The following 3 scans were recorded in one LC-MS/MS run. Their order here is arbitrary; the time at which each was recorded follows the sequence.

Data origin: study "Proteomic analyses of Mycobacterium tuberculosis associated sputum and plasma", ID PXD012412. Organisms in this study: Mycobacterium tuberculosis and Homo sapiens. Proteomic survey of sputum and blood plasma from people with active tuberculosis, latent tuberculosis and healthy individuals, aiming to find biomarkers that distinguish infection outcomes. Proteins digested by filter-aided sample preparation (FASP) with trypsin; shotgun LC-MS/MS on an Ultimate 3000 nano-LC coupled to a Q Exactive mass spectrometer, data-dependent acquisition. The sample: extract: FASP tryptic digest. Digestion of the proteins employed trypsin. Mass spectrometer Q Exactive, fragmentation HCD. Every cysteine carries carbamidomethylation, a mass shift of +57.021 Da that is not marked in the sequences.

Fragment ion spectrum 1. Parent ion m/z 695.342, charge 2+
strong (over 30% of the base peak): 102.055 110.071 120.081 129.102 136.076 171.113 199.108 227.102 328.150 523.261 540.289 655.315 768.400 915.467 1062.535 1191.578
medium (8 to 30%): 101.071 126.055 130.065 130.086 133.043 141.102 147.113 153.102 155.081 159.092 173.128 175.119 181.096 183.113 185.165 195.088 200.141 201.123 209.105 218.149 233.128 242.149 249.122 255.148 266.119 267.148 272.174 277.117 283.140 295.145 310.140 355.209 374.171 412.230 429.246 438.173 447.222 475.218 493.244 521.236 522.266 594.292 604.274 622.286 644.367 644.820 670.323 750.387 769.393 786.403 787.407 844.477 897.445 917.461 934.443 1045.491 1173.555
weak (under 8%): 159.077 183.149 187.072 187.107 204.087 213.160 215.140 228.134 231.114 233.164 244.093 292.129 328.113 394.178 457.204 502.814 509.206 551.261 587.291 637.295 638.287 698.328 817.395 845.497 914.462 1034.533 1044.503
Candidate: TPEFFIDQGHAK 99%
Ion assignments: {"immonium Q": 101.071, "immonium E": 102.055, "immonium H": 110.071, "immonium F": 120.081, "y1-H2O": 129.102, "y1-NH3": 130.086, "y1": 147.113, "a2": 171.113, "b2-H2O": 181.096, "internal-GH": 195.088, "b2": 199.108, "y2-H2O": 200.141, "y2-NH3": 201.123, "internal-HA": 209.105, "y2": 218.149, "internal-PE": 227.102, "internal-DQ": 244.093, "internal-EF-CO": 249.122, "internal-FF-CO": 267.148, "internal-EF": 277.117, "internal-FF": 295.145, "b3-H2O": 310.140, "b3": 328.150, "y3": 355.209, "internal-PEF": 374.171, "y4": 412.230, "internal-DQGH": 438.173, "a4": 447.222, "b4-H2O": 457.204, "b4": 475.218, "internal-PEFF": 521.236, "y5-NH3": 523.261, "y5": 540.289, "y10-H2O++": 587.291, "a5": 594.292, "b5-H2O": 604.274, "b5": 622.286, "y6-NH3": 638.287, "y11++": 644.820, "y6": 655.315, "y7-H2O": 750.387, "y7": 768.400, "y8": 915.467, "y9": 1062.535, "y10": 1191.578}
RT: 50.2 min

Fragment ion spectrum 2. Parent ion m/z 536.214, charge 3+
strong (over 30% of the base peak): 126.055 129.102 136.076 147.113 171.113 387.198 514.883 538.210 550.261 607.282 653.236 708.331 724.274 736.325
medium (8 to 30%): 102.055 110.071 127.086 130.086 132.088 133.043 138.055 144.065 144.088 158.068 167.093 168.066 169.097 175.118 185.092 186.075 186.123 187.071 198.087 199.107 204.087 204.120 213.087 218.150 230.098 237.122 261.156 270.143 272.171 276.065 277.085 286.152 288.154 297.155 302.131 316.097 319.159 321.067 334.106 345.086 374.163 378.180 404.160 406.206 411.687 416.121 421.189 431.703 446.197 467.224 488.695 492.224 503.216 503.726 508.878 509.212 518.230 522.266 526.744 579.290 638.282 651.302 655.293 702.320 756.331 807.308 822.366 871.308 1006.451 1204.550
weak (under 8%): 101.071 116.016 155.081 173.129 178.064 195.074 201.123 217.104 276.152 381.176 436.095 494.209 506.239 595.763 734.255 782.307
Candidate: RETYGEM(+15.99)ADCCAK 99%
Ion assignments: {"immonium E": 102.055, "y1-H2O": 129.102, "y1-NH3": 130.086, "immonium C(cam)": 133.043, "immonium Y": 136.076, "y1": 147.113, "y2-NH3": 201.123, "y2": 218.150, "b2": 286.152, "internal-GEM(+15.99)-H2O": 316.097, "internal-GEM(+15.99)": 334.106, "y3": 378.180, "b3": 387.198, "internal-DCC": 436.095, "precursor-CH4SO+++": 514.883, "a4": 522.266, "y4": 538.210, "b4": 550.261, "a5": 579.290, "b5": 607.282, "y5": 653.236, "a6": 708.331, "y6": 724.274, "b6": 736.325, "y7-CH4SO": 807.308, "y7": 871.308}
RT: 27.3 min

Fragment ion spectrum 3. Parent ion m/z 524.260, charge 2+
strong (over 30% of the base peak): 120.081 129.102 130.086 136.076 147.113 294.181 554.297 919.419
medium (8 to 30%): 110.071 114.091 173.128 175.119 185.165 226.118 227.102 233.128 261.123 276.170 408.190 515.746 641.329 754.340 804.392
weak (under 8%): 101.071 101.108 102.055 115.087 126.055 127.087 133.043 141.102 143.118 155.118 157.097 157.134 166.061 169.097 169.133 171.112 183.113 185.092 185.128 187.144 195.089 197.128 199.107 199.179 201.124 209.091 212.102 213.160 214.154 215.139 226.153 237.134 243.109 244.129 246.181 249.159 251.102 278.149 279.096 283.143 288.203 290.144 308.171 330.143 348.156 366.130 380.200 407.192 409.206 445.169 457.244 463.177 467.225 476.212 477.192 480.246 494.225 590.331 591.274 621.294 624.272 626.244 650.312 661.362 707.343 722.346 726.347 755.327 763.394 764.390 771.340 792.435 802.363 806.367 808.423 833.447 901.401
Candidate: KDYSPYFK 99%
Ion assignments: {"a1": 101.108, "immonium F": 120.081, "y1-H2O": 129.102, "y1-NH3": 130.086, "immonium Y": 136.076, "y1": 147.113, "internal-SP-CO": 157.097, "internal-SP": 185.092, "b2-H2O": 226.118, "b2-NH3": 227.102, "internal-PY-CO": 233.128, "b2": 244.129, "internal-YS": 251.102, "internal-PY": 261.123, "y2-H2O": 276.170, "internal-DY": 279.096, "y2": 294.181, "internal-YSP-H2O": 330.143, "internal-YSP": 348.156, "internal-DYS": 366.130, "b3": 407.192, "internal-PYF": 408.190, "y3": 457.244, "b4-H2O": 476.212, "b4-NH3": 477.192, "b4": 494.225, "precursor-NH3++": 515.746, "y4": 554.297, "b5": 591.274, "y5": 641.329, "a6": 726.347, "b6": 754.340, "y6": 804.392, "b7": 901.401, "y7": 919.419}
RT: 38.5 min